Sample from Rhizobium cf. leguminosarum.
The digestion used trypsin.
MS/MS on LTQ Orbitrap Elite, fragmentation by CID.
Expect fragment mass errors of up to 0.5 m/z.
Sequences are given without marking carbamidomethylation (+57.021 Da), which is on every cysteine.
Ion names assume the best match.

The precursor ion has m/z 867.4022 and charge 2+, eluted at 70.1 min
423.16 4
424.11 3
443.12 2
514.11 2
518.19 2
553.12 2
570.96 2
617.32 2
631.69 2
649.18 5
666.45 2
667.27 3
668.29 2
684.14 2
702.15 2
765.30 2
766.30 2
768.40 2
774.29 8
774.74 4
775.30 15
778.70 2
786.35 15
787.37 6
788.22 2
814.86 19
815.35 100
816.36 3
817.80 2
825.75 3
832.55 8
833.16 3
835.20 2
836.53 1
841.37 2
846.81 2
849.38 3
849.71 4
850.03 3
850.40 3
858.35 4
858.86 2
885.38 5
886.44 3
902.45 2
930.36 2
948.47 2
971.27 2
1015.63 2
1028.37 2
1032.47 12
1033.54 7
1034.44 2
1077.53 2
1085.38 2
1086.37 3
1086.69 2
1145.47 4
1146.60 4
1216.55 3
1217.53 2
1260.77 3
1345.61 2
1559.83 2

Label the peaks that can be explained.
518.19 [y_4], 649.18 [y_5 +M], 786.35 [y_6 +H], 885.38 [y_7 +V], 1032.47 [y_8 +F], 1145.47 [y_9 +I], 1260.77 [y_10 +D], 774.29 [y_13^2 +GTE], 849.38 [b_8], 1216.55 [b_11 +VHM], 1345.61 [b_12 +E], 684.14 [b_7-18], 930.36 [b_9-18], 858.35 [precursor-18^2], 787.37 [y_6 13C], 886.44 [y_7 13C], 1033.54 [y_8 13C], 1217.53 [b_11 13C]

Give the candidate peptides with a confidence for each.
* GEGTEDIFVHMETLR: 0.90

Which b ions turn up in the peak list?
b8, b11 and b12.

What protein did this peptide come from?
Cold-shock protein (EHI47_11425, A0A444I307, Rhizobium leguminosarum), residues 137 to 151; number of other genes with the same peptide: 7.

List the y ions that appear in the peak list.
y4, y5, y6, y7, y8, y9, y10 and y13.